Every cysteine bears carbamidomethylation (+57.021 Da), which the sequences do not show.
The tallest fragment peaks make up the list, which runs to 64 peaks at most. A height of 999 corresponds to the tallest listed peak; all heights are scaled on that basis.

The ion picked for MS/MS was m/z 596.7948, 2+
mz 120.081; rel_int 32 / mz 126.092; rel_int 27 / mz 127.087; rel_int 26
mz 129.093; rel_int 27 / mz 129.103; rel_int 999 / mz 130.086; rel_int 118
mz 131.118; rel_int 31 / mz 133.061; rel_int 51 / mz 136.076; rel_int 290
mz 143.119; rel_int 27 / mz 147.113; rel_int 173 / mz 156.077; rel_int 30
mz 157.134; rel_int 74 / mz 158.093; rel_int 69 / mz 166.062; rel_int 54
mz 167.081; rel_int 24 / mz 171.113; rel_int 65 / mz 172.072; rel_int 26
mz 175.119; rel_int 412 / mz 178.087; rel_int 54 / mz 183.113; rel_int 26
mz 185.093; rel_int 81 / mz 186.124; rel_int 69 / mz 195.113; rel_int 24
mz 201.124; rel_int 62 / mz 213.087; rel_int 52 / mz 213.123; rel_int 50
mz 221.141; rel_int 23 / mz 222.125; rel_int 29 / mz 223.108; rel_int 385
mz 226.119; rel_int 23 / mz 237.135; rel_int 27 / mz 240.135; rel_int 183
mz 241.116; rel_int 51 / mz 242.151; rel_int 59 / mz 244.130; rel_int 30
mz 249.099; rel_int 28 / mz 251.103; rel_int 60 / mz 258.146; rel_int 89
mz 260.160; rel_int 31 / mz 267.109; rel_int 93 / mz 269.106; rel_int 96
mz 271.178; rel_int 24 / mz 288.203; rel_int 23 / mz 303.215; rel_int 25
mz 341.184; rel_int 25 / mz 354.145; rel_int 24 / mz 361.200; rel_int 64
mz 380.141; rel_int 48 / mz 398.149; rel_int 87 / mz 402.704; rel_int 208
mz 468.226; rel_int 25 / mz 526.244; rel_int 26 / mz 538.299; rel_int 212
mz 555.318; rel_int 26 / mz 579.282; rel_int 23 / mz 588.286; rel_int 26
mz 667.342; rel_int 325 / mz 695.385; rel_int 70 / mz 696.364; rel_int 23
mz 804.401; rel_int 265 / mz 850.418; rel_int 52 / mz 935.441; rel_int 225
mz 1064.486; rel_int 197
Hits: {"KEMHESYIR": "very high"}
PTMs: none | Cleavages seen: 7 of 8 | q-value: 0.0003 | From protein: Aminotransferase, DegT/DnrJ/EryC1/StrS family (TDE_1590, Q73MB9) | Residues: 234-242 | Protein's organism: Treponema denticola
Marked peaks:
136.076,Imm-Y
158.093,y1-17
175.119,y1
223.108,internal SY-28
240.135,b2-18
241.116,b2-17
249.099,internal HE-18
251.103,internal SY
258.146,b2
267.109,internal HE
269.106,internal MH
271.178,y2-17
288.203,y2
380.141,internal EMH-18
398.149,internal EMH
402.704,y6^2+
468.226,y7^2+
526.244,b4
538.299,y4
588.286,precursor-17^2+
667.342,y5
804.401,y6
935.441,y7
1064.486,y8

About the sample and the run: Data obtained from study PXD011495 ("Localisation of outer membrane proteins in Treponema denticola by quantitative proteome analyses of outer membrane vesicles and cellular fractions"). Organism of origin: Treponema denticola ATCC 35405. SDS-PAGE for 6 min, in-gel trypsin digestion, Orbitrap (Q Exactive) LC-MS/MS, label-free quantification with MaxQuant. Sample details: strain: ATCC 35405. The enzyme used for digestion was trypsin. The spectra come from Q Exactive, and fragmentation was by HCD.